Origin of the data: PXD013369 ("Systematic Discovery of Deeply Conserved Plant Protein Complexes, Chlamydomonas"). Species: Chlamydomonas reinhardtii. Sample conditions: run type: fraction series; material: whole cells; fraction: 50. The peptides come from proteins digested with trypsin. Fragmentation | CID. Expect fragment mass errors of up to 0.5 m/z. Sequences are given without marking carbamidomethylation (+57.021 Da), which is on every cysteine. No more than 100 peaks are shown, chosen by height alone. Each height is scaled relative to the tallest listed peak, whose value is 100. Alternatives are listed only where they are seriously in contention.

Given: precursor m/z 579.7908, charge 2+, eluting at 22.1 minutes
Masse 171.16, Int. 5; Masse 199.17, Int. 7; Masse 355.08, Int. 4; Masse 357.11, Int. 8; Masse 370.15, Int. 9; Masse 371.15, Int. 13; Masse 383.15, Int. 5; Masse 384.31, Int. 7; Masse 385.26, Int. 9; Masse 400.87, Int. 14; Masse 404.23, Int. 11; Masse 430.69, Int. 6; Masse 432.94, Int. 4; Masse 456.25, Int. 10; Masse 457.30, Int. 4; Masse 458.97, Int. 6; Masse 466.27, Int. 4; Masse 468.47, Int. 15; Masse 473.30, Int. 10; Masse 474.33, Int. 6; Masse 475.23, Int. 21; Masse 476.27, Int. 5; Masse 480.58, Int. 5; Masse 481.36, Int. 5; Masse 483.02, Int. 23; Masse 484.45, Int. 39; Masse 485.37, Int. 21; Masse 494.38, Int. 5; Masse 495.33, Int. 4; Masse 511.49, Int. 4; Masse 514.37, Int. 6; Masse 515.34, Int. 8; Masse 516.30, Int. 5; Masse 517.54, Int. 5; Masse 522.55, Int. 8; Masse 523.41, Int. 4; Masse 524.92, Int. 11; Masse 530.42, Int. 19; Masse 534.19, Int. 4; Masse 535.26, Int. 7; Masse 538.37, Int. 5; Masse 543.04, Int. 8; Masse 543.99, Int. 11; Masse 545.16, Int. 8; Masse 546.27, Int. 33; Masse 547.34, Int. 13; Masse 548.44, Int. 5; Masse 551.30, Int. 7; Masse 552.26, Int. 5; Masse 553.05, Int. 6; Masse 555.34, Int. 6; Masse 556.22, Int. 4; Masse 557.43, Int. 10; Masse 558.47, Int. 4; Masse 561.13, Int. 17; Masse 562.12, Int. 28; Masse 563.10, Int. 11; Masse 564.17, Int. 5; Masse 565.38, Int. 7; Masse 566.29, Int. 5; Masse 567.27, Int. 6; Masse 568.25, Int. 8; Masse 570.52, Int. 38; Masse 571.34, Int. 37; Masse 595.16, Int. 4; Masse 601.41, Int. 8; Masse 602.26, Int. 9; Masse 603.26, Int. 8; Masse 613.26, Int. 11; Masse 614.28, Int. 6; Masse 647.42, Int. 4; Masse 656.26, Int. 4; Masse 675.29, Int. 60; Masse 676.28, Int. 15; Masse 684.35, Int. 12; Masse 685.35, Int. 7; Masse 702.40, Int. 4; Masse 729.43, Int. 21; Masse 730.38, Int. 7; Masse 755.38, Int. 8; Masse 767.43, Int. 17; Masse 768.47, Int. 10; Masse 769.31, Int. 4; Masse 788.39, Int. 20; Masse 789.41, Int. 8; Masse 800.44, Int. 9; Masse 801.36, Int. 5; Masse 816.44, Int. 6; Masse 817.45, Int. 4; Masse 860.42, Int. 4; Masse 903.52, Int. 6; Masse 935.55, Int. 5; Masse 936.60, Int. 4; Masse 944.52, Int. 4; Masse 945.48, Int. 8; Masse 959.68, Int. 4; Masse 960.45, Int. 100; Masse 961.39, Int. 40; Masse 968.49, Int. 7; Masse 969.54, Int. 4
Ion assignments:
| m/z | ion |
|---|---|
| 404.23 | y3 +NDR |
| 475.23 | y4 +A |
| 546.27 | y5 +A |
| 675.29 | y6 +E |
| 788.39 | y7 +I |
| 960.45 | y9 +GD |
| 530.42 | y10(2+) +V |
| 199.17 | b2 +VV |
| 371.15 | b4 +GD |
| 484.45 | b5 +I |
| 613.26 | b6 +E |
| 684.35 | b7 +A |
| 755.38 | b8 +A |
| 466.27 | b5-H2O |
| 171.16 | a2 |
| 456.25 | a5 |
| 570.52 | precursor-H2O(2+) |
| 476.27 | y4 isotope |
| 547.34 | y5 isotope |
| 614.28 | b6 isotope |
| 676.28 | y6 isotope |
| 789.41 | y7 isotope |
| 961.39 | y9 isotope |
Ranking:
- VVGDIEAANDR (prob. 99%)
Monoisotopic mass: 1157.5677 Da
Error: -0.5 ppm
Bond coverage: 7 of 10
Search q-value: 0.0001
Protein: Mini-chromosome maintenance complex-binding protein (CHLRE_01g030150v5, A0A2K3E6P6)
Position in protein: 278-288
Taxon: Chlamydomonas reinhardtii
Residues the ladder does not order: G3-D4, N9-R11